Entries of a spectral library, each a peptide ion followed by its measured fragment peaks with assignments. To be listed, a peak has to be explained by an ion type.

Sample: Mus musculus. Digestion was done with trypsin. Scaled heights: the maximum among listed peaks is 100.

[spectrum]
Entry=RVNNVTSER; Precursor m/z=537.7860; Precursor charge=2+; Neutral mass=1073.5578
M/Z | Abundance | Annotation
918.463 | 18 | y8
901.443 | 4 | y8-NH3
900.456 | 19 | b8
883.429 | 5 | b8-NH3
872.456 | 14 | a8
819.396 | 11 | y7
802.370 | 2 | y7-NH3
771.405 | 6 | b7
754.377 | 2 | b7-NH3
743.417 | 3 | a7
705.354 | 4 | y6
684.378 | 6 | b6
656.380 | 2 | a6
591.310 | 3 | y5
583.333 | 9 | b5
566.298 | 2 | b5-NH3
555.337 | 5 | a5
529.273 | 100 | parent-NH3++
528.781 | 12 | parent-H2O++
492.241 | 3 | y4
484.263 | 6 | b4
475.214 | 3 | y4-NH3
467.236 | 3 | b4-NH3
391.196 | 2 | y3
374.166 | 4 | y3-NH3
370.219 | 2 | b3
333.685 | 2 | b6-H2O++
304.162 | 2 | y2
292.169 | 2 | b5++
287.134 | 4 | y2-NH3
239.150 | 2 | b2-NH3
217.081 | 3 | internal SE
175.119 | 43 | y1
158.092 | 7 | y1-NH3
157.109 | 7 | y1-H2O
112.087 | 7 | immonium R-NH3
102.055 | 3 | immonium E
ID confidence: high, 99%

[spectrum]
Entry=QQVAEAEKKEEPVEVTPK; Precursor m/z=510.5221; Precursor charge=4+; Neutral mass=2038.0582
M/Z | Abundance | Annotation
769.439 | 14 | y7
742.401 | 13 | y13++
672.392 | 16 | y6
627.308 | 24 | b6
626.809 | 16 | b11-H2O++
573.325 | 71 | y5
561.965 | 22 | y15+++
555.311 | 13 | y5-H2O
538.264 | 12 | b5-H2O
506.267 | 21 | parent-NH3++++
444.282 | 17 | y4
409.217 | 17 | b4-H2O
385.225 | 18 | y7++
345.215 | 25 | y3
339.165 | 17 | b3-NH3
257.124 | 13 | b2
244.165 | 100 | y2
240.098 | 45 | b2-NH3
226.155 | 18 | y2-H2O
147.113 | 34 | y1
130.086 | 15 | y1-NH3
129.102 | 65 | y1-H2O
102.055 | 31 | immonium E
101.071 | 18 | a1
ID confidence: high, 99%

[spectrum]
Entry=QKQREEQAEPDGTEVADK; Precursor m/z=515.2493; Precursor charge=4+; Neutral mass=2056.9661
M/Z | Abundance | Annotation
1127.536 | 20 | b9
913.430 | 10 | y9-H2O
834.381 | 20 | y8
782.381 | 10 | b6-NH3
719.354 | 19 | y7
661.314 | 11 | b11-H2O++
564.275 | 31 | b9++
561.287 | 46 | y5
555.268 | 61 | b9-H2O++
543.273 | 21 | y5-H2O
499.754 | 19 | b8++
491.246 | 42 | b8-NH3++
490.748 | 29 | b8-H2O++
466.221 | 17 | y9++
464.236 | 11 | b7++
457.220 | 11 | y9-H2O++
455.229 | 24 | b7-H2O++
432.245 | 62 | y4
400.210 | 13 | b6++
391.690 | 11 | b6-NH3++
333.177 | 65 | y3
270.108 | 15 | internal PDG
262.139 | 45 | y2
240.133 | 18 | b2-NH3
213.087 | 33 | internal PD
185.092 | 11 | internal PD-CO
147.113 | 67 | y1
130.087 | 39 | y1-NH3
129.102 | 100 | y1-H2O
102.055 | 55 | immonium E
101.072 | 14 | a1
ID confidence: high, 99%